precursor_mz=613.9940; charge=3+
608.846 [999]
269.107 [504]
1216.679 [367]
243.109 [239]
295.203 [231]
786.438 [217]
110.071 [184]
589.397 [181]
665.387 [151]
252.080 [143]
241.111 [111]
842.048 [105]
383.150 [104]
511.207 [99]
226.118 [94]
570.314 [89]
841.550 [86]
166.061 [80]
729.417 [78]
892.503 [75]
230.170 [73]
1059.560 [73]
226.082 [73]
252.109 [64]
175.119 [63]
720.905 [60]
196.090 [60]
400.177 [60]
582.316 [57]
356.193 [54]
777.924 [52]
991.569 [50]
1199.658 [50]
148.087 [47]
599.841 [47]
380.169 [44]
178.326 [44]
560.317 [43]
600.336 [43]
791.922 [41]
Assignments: 175.119 (y1 +R) | 589.397 (y3 +GK(tmt)) | 295.203 (y3++) | 892.503 (y6 +TSD) | 991.569 (y7 +V) | 560.317 (y8++ +Q) | 1216.679 (y9 +P) | 608.846 (y9++) | 665.387 (y10++ +I) | 729.417 (y11++ +Q) | 786.438 (y12++ +N) | 570.314 (y13+++ +H) | 269.107 (b2 +MH) | 383.150 (b3 +N) | 511.207 (b4 +Q) | 1199.658 (y9-NH3) | 599.841 (y9-H2O++) | 600.336 (y9-NH3++) | 720.905 (y11-NH3++) | 777.924 (y12-NH3++) | 241.111 (a2) | 226.118 (internal PQ) | 243.109 (internal NQ) | 252.109 (internal HN) | 356.193 (internal NQI) | 380.169 (internal HNQ) | 110.071 (Imm-H) | 230.170 (tag ion)
Proposed peptides:
  MHNQIPQVTSDGK(tmt)R	99%
Formula: C74[13C]4H131N24[15N]O24S
Calculated mass: 1838.9624 Da
Matched intensity: 83%
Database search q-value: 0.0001
Organism: Homo sapiens
Observed mass: 1838.960 Da
Order not shown by the fragments: T9-D11, G12-K13

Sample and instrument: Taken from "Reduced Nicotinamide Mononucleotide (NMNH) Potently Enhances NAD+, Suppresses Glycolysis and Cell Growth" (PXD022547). The sample under study is from Homo sapiens. Experimental condition: material: cultured cells. Enzymatic digestion was performed using trypsin. The instrument was Orbitrap Fusion Lumos, and the fragmentation method was HCD.